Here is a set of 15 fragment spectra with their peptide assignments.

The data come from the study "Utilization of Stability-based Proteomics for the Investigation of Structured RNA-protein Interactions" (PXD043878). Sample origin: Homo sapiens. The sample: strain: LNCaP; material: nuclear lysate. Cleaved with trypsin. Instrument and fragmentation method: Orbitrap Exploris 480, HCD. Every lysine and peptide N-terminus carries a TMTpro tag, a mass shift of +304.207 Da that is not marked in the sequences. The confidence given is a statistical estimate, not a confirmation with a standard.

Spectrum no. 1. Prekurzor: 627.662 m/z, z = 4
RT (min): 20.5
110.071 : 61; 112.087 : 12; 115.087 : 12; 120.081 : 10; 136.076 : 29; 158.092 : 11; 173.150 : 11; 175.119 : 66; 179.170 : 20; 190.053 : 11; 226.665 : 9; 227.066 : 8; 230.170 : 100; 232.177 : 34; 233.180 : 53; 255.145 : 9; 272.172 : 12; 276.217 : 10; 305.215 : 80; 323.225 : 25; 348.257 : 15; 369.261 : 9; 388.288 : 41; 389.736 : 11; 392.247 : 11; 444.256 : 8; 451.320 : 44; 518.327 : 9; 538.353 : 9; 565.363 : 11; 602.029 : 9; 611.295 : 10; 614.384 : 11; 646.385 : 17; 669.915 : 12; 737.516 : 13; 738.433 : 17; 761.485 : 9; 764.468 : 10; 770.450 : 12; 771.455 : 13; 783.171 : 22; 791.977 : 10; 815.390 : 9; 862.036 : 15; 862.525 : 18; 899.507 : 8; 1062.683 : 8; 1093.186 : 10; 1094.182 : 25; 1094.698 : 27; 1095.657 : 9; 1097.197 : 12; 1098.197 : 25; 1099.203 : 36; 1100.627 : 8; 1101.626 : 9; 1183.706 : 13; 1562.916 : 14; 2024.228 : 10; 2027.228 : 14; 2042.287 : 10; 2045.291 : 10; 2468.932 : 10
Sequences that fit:
1. KKPAKAESK (confidence 0.90)
Marked peaks: tag ion at 305.215 | b_1++ at 369.261 | y_1 at 451.320 | y_2 at 538.353 | y_7++ at 669.915 | b_1 at 737.516 | y_4 at 738.433

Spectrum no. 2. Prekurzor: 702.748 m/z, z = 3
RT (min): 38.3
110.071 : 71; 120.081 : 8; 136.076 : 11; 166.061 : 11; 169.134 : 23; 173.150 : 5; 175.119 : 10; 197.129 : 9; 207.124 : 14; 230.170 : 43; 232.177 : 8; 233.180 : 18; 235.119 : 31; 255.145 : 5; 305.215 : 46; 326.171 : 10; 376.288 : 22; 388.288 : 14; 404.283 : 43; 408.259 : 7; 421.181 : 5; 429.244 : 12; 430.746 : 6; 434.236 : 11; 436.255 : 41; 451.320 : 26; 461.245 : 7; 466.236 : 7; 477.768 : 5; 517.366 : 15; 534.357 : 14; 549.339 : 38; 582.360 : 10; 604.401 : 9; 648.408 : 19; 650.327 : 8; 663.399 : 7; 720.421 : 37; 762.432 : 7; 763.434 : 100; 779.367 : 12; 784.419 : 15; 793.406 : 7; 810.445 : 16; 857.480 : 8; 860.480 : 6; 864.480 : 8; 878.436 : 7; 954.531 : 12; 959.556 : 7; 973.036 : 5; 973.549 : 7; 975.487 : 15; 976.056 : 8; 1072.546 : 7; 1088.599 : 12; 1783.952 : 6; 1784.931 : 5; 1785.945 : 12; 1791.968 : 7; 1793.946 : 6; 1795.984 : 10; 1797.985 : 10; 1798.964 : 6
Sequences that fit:
1. VISMEKGGNMK (confidence 0.98)
Marked peaks: tag ion at 305.215 | a_1 at 376.288 | b_1 at 404.283 | y_1 at 451.320 | b_2 at 517.366 | y_2 at 582.360 | b_3 at 604.401 | y_5 at 810.445 | b_5 at 864.480

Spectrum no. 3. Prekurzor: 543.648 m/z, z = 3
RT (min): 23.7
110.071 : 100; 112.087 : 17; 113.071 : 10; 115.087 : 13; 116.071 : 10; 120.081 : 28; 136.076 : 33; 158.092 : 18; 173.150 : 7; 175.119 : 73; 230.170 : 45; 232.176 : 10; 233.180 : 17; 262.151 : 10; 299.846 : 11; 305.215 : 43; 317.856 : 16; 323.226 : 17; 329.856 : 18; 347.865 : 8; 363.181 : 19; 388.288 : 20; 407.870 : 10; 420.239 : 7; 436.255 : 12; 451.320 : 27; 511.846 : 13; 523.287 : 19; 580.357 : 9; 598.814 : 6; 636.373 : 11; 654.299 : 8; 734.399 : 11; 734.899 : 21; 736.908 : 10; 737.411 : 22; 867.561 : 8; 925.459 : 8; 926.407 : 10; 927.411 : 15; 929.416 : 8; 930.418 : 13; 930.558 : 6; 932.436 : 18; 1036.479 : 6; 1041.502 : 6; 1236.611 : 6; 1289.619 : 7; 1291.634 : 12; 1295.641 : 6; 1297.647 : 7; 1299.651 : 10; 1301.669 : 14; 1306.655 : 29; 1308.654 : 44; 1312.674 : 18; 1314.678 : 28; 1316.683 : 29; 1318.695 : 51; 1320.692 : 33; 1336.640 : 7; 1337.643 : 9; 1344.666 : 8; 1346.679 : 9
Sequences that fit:
1. MSLQEREK (confidence 0.90)
Marked peaks: imm(R-NH3) at 112.087 | tag ion at 305.215 | b_1 at 436.255 | y_1 at 451.320 | b_2 at 523.287 | y_2 at 580.357 | b_3 at 636.373

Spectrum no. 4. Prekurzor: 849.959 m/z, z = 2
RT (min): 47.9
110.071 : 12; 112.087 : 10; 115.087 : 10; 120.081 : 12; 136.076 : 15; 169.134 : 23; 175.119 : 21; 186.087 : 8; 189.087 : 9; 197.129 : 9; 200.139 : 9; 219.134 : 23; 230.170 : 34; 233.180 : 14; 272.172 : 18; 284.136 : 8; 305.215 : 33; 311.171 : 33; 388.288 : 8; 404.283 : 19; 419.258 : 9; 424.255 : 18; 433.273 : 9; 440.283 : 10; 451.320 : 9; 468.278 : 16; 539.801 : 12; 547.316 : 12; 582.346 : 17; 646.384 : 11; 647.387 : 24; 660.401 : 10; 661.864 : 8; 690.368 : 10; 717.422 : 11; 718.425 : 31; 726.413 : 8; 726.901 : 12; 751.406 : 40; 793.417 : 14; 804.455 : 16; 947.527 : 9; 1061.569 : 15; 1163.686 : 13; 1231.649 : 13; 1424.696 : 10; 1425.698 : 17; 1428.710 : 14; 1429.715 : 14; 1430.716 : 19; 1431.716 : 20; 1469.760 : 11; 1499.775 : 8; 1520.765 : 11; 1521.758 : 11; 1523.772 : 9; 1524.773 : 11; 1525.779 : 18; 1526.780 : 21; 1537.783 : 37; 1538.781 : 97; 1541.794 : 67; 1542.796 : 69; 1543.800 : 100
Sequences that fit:
1. YSGRPVNLMGTSL (confidence 0.90)
Marked peaks: imm(R-NH3) at 112.087 | imm(Y) at 136.076 | y_2 at 219.134 | tag ion at 305.215 | a_1 at 440.283 | b_1 at 468.278 | b_7++ at 539.801 | b_9++ at 661.864 | b_10++ at 690.368 | b_4-NH3 at 751.406 | b_6-NH3 at 947.527 | b_7-NH3 at 1061.569 | y_12 at 1231.649

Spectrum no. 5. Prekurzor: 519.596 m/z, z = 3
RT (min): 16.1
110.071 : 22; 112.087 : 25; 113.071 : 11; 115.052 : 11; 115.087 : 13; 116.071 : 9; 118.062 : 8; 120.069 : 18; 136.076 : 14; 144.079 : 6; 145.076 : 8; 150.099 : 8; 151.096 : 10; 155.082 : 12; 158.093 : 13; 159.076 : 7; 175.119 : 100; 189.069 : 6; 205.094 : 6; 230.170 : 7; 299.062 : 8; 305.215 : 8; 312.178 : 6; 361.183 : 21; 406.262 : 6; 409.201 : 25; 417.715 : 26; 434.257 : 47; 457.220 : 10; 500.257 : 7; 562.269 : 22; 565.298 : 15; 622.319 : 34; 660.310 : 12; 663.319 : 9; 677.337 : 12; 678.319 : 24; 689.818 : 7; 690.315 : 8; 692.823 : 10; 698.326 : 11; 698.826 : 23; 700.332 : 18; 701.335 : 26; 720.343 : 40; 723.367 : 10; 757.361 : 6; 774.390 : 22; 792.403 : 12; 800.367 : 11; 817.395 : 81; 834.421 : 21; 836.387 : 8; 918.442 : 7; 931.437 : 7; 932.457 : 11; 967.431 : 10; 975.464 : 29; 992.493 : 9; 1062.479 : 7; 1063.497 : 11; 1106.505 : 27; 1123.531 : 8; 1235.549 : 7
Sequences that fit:
1. EMGTPGYRGER (confidence 0.99)
Marked peaks: imm(R-NH3) at 112.087 | imm(Y) at 136.076 | int PG at 155.082 | y_1-NH3 at 158.093 | int GT at 159.076 | y_1 at 175.119 | int MG at 189.069 | tag ion at 305.215 | y_3 at 361.183 | a_1 at 406.262 | y_7-NH3++ at 409.201 | y_7++ at 417.715 | b_1 at 434.257 | y_4-NH3 at 500.257 | y_10++ at 562.269 | b_2 at 565.298 | b_3 at 622.319 | int PGYRGE at 660.310 | y_5-NH3 at 663.319 | y_6-NH3 at 720.343 | b_4 at 723.367 | y_7-NH3 at 817.395 | y_7 at 834.421 | y_8-NH3 at 918.442 | y_9-NH3 at 975.464 | y_9 at 992.493 | y_10-NH3 at 1106.505 | y_10 at 1123.531

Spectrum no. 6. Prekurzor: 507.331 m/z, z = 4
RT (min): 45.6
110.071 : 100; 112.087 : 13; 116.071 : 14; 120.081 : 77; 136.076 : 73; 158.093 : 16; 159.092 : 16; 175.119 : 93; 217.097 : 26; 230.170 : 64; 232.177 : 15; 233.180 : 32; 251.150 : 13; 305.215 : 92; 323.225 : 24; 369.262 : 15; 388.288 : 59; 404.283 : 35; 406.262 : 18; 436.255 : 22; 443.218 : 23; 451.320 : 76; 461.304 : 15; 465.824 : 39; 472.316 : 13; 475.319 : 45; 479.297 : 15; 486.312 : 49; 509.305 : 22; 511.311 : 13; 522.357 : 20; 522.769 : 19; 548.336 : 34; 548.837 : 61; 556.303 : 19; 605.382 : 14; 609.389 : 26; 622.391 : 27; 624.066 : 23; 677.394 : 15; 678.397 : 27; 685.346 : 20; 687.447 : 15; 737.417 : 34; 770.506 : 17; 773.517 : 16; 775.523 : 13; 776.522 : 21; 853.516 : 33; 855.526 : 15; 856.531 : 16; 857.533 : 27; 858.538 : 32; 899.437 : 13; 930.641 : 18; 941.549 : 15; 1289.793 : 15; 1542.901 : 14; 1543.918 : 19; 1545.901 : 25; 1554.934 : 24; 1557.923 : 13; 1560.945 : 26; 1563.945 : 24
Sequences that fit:
1. KLMDLLPKR (confidence 0.99)
Marked peaks: imm(R-NH3) at 112.087 | y_1-NH3 at 158.093 | y_1 at 175.119 | tag ion at 305.215 | b_1++ at 369.262 | y_5++ at 465.824 | b_4++ at 548.837 | b_5++ at 605.382 | y_3-NH3 at 687.447 | y_5 at 930.641 | y_8 at 1289.793

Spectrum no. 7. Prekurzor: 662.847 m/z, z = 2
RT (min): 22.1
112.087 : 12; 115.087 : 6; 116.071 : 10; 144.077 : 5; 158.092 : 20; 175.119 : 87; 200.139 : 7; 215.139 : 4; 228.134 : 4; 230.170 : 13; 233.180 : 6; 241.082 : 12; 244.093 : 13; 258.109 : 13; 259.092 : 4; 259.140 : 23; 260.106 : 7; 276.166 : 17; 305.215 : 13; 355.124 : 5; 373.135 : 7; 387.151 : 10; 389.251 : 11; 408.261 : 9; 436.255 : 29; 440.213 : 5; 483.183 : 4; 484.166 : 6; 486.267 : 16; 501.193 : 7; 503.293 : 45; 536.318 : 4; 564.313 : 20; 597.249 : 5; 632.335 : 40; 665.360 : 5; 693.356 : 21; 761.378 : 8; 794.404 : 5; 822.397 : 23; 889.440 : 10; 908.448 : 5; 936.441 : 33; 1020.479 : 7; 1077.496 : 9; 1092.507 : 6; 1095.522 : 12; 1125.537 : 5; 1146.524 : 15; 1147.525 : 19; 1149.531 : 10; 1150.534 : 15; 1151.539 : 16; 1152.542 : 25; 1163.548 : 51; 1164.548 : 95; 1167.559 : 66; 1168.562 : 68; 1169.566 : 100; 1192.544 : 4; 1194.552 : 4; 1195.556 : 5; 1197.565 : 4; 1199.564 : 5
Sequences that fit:
1. MQEENITR (confidence 0.99)
Marked peaks: imm(R-NH3) at 112.087 | y_1-NH3 at 158.092 | y_1 at 175.119 | y_2-NH3 at 259.140 | y_2 at 276.166 | tag ion at 305.215 | int EEN-H2O at 355.124 | int EEN at 373.135 | int QEE at 387.151 | y_3 at 389.251 | a_1 at 408.261 | b_1 at 436.255 | y_4-NH3 at 486.267 | int QEEN at 501.193 | y_4 at 503.293 | a_2 at 536.318 | b_2 at 564.313 | y_5 at 632.335 | a_3 at 665.360 | b_3 at 693.356 | y_6 at 761.378 | a_4 at 794.404 | b_4 at 822.397 | y_7 at 889.440 | a_5 at 908.448 | b_5 at 936.441

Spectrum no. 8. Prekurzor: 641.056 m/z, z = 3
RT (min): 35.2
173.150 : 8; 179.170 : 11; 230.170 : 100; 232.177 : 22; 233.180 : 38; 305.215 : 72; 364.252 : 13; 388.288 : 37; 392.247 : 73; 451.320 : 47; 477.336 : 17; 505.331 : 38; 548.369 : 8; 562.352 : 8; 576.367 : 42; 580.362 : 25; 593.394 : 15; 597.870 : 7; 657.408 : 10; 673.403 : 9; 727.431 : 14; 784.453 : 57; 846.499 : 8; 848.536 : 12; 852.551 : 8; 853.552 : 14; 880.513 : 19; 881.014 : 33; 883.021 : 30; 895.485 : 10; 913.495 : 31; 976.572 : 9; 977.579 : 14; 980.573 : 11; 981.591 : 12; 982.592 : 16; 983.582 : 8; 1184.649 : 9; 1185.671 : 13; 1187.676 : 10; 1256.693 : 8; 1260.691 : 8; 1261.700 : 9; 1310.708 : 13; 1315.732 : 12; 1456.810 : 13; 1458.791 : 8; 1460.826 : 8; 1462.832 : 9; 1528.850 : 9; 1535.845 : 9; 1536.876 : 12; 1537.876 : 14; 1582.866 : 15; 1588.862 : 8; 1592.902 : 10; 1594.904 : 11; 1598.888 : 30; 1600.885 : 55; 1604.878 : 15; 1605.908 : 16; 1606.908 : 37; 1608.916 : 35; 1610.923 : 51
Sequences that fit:
1. SIAKEGFEK (confidence 0.99)
Marked peaks: tag ion at 305.215 | a_1 at 364.252 | b_1 at 392.247 | y_1 at 451.320 | a_2 at 477.336 | b_2 at 505.331 | a_3 at 548.369 | y_2-H2O at 562.352 | b_3 at 576.367 | y_2 at 580.362 | b_6++ at 597.870 | y_6++ at 673.403 | y_3 at 727.431 | y_4 at 784.453 | y_5-H2O at 895.485 | y_5 at 913.495

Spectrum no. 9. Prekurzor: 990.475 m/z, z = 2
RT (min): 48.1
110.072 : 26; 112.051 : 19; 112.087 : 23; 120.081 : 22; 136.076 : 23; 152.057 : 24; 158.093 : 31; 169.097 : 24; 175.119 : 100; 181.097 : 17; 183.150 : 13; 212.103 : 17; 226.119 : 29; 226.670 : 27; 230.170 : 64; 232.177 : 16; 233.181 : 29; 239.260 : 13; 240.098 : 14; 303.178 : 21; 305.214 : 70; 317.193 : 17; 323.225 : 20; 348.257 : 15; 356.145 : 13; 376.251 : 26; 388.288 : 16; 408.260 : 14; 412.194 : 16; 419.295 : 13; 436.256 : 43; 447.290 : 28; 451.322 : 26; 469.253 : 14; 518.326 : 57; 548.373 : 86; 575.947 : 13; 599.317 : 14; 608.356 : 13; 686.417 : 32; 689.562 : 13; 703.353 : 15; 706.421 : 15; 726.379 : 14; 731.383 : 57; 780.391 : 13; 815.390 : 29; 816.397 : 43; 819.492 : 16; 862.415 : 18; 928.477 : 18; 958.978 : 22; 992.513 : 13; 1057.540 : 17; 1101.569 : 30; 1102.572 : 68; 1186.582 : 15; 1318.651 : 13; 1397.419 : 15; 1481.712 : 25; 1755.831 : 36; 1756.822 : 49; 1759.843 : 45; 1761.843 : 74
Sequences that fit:
1. MYTDIQEPM(ox)FSAAR (confidence 0.90)
Marked peaks: imm(R-NH3) at 112.087 | imm(F) at 120.081 | imm(Y) at 136.076 | y_1-NH3 at 158.093 | y_1 at 175.119 | tag ion at 305.214 | y_3 at 317.193 | a_1 at 408.260 | b_1 at 436.256 | b_2 at 599.317 | y_7-CH4SO at 731.383 | b_4 at 815.390 | b_5 at 928.477 | y_10-CH4SO at 1101.569

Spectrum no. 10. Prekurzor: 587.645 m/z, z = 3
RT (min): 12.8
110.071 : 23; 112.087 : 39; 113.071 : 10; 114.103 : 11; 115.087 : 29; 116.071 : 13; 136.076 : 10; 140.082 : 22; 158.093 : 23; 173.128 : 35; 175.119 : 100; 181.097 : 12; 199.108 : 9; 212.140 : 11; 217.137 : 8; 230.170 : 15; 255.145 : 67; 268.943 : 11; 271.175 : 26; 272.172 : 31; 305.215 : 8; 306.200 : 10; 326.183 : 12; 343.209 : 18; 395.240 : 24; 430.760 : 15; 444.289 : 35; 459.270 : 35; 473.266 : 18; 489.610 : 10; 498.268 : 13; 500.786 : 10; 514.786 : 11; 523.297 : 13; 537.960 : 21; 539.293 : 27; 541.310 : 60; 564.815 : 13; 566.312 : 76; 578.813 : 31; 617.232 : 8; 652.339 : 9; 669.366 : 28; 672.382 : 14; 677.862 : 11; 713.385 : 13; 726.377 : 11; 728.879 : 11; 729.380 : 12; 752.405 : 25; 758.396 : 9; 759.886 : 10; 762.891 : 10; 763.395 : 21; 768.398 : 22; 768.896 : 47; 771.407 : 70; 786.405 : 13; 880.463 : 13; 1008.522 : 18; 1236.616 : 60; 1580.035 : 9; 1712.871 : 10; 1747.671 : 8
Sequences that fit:
1. RPMQQM(ox)QPTAPR (confidence 0.99)
Marked peaks: imm(R-NH3) at 112.087 | y_1-NH3 at 158.093 | y_1 at 175.119 | y_2-NH3 at 255.145 | b_2-NH3++ at 271.175 | y_2 at 272.172 | tag ion at 305.215 | y_3-NH3 at 326.183 | y_3 at 343.209 | b_5++ at 473.266 | y_5-H2O at 523.297 | y_5 at 541.310 | precursor-CH4SO+++ at 566.312 | y_6-NH3 at 652.339 | y_6 at 669.366 | b_3-NH3 at 672.382 | y_7-CH4SO at 752.405 | y_8-CH4SO at 880.463 | y_9-CH4SO at 1008.522 | y_11-CH4SO at 1236.616

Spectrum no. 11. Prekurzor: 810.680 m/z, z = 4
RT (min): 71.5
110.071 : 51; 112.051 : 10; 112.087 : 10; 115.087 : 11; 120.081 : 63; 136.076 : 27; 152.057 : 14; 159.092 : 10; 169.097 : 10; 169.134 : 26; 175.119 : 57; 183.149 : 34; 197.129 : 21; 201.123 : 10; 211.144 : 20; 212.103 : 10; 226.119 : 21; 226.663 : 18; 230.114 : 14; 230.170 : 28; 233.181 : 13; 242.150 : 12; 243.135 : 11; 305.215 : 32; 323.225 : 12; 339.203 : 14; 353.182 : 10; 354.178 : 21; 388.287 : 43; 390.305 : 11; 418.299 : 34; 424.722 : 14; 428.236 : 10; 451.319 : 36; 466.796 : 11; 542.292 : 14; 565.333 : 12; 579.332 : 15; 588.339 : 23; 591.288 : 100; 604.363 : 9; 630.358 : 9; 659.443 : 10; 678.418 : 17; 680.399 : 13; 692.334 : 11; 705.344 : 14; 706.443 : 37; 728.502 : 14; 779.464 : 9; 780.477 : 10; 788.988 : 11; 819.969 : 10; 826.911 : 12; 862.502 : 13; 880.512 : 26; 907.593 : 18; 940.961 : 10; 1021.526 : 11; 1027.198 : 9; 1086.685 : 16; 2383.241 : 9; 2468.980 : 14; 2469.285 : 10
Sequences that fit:
1. ARDSLIQSLATQLELDGFERGPFSER (confidence 0.90)
Marked peaks: imm(R-NH3) at 112.087 | imm(F) at 120.081 | y_1 at 175.119 | tag ion at 305.215 | y_7++ at 424.722 | b_8-H2O++ at 579.332 | b_8++ at 588.339 | y_10++ at 591.288 | b_3-NH3 at 630.358 | b_10++ at 680.399 | y_6 at 692.334 | y_12++ at 705.344 | y_16++ at 940.961

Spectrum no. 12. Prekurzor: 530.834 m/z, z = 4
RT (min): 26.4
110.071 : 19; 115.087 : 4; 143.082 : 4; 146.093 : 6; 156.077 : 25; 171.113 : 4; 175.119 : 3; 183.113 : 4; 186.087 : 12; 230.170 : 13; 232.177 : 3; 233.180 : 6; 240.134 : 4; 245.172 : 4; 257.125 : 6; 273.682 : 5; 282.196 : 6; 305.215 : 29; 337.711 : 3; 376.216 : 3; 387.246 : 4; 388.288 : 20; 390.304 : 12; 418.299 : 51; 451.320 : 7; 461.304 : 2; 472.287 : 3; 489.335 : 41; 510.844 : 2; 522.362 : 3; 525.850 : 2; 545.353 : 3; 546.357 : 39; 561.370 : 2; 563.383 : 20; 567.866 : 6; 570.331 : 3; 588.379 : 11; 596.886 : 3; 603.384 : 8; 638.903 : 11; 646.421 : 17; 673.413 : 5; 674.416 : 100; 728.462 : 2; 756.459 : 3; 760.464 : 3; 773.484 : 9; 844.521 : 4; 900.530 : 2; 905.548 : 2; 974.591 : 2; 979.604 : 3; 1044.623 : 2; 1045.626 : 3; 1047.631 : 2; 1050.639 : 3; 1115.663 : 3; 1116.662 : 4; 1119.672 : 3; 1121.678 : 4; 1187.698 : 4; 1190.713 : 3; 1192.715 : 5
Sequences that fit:
1. IAGQVAAANKKH (confidence 0.99)
Marked peaks: imm(H) at 110.071 | int AA-CO at 115.087 | int AA at 143.082 | y_1 at 156.077 | int VA at 171.113 | int GQ at 186.087 | int AGQ at 257.125 | tag ion at 305.215 | a_1 at 390.304 | b_1 at 418.299 | b_2 at 489.335 | y_3++ at 510.844 | b_3 at 546.357 | y_4++ at 567.866 | y_2 at 588.379 | y_5++ at 603.384 | y_6++ at 638.903 | a_4 at 646.421 | b_4 at 674.416 | b_5-NH3 at 756.459 | b_5 at 773.484 | b_6 at 844.521

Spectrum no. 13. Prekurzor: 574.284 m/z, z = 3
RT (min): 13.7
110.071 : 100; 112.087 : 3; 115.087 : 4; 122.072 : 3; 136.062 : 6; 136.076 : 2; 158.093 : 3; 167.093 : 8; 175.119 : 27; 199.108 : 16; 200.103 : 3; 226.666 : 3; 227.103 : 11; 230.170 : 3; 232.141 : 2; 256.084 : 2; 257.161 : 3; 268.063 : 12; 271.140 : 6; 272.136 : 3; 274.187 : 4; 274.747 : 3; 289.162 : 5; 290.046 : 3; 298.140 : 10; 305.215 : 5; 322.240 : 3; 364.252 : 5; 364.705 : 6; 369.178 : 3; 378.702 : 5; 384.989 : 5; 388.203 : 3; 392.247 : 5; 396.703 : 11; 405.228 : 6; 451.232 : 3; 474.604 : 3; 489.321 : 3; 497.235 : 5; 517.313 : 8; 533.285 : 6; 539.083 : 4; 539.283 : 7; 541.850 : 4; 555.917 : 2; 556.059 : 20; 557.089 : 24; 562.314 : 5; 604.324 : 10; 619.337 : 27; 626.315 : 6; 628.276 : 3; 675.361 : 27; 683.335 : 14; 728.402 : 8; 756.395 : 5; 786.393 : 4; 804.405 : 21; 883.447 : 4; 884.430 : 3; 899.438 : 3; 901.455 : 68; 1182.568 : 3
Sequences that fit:
1. SM(ox)SGHPEAAQMVR (confidence 0.99)
Marked peaks: imm(H) at 110.071 | imm(R-NH3) at 112.087 | y_1-NH3 at 158.093 | y_1 at 175.119 | int PE-CO at 199.108 | int AQ at 200.103 | int PE at 227.103 | y_2-NH3 at 257.161 | int AAQ at 271.140 | y_2 at 274.187 | int PEA at 298.140 | tag ion at 305.215 | a_1 at 364.252 | int PEAA at 369.178 | y_3-NH3 at 388.203 | b_1 at 392.247 | y_3 at 405.228 | y_8++ at 451.232 | int PEAAQ at 497.235 | y_4 at 533.285 | b_2 at 539.283 | b_3-CH4SO at 562.314 | y_5 at 604.324 | b_4-CH4SO at 619.337 | b_3 at 626.315 | int PEAAQM at 628.276 | y_6 at 675.361 | b_4 at 683.335 | b_5-CH4SO at 756.395 | y_7-H2O at 786.393 | y_7 at 804.405 | y_8-H2O at 883.447 | y_8-NH3 at 884.430 | b_6-H2O at 899.438 | y_8 at 901.455 | y_11 at 1182.568

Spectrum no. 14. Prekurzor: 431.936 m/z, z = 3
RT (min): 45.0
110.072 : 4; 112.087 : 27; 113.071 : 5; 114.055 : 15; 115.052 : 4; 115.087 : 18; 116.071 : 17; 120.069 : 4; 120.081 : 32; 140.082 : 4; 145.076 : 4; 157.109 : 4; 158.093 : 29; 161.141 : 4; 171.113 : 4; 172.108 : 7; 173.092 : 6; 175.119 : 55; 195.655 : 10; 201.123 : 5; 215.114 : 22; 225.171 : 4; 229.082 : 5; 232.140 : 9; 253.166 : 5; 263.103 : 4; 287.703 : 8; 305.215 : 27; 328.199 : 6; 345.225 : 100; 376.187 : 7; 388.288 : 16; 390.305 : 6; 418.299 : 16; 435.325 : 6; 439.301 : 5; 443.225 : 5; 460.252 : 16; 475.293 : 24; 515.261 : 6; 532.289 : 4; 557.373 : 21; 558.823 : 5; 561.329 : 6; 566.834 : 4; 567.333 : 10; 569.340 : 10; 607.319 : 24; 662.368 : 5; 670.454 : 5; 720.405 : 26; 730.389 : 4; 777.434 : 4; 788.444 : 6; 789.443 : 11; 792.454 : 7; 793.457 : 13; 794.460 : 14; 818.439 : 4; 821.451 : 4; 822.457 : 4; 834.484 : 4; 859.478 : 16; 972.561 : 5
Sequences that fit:
1. IRIFDLGR (confidence 0.99)
Marked peaks: imm(R-NH3) at 112.087 | imm(F) at 120.081 | y_1-H2O at 157.109 | y_1-NH3 at 158.093 | int LG at 171.113 | y_1 at 175.119 | y_2-NH3 at 215.114 | y_2 at 232.140 | int FD at 263.103 | b_2++ at 287.703 | tag ion at 305.215 | y_3-NH3 at 328.199 | y_3 at 345.225 | int IFD at 376.187 | a_1 at 390.305 | b_1 at 418.299 | y_4-NH3 at 443.225 | y_4 at 460.252 | b_5++ at 475.293 | int RIFD at 532.289 | b_2-NH3 at 557.373 | y_5 at 607.319 | b_3-NH3 at 670.454 | y_6 at 720.405 | y_7-NH3 at 859.478

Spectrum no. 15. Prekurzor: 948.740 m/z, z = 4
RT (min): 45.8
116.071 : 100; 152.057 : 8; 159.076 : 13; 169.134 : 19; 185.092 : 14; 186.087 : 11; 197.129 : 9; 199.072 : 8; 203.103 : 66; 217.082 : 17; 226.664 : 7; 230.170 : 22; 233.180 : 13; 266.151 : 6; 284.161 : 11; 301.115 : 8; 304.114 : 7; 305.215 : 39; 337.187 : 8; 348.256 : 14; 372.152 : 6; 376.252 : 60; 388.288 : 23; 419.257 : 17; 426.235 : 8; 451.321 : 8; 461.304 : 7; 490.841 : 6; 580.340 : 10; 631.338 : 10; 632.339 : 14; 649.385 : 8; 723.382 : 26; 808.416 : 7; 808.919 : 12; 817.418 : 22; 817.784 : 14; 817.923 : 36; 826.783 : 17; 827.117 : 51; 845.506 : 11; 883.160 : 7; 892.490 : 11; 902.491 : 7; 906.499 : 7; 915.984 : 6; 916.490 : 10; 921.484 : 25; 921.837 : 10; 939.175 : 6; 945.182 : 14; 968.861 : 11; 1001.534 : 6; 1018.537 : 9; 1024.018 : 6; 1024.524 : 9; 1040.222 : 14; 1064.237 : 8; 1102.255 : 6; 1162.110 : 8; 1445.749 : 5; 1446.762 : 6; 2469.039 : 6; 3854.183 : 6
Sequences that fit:
1. APTTVEDRVGDSTPVSEKPVSAAVDANASESP (confidence 0.90)
Marked peaks: y_1 at 116.071 | y_2-H2O at 185.092 | y_2 at 203.103 | int PVS-H2O at 266.151 | int PVS at 284.161 | int DAN at 301.115 | int DST at 304.114 | tag ion at 305.215 | a_1 at 348.256 | int DANA at 372.152 | b_1 at 376.252 | int PVSAA at 426.235 | int SEK at 649.385 | b_11++ at 723.382 | b_13-H2O++ at 808.416 | b_13-H2O++ isotope at 808.919 | b_13++ at 817.418 | b_13++ isotope at 817.923 | b_18+++ at 826.783 | int PVSEK at 845.506 | b_7 at 1018.537 | b_11 at 1445.749 | b_11 isotope at 1446.762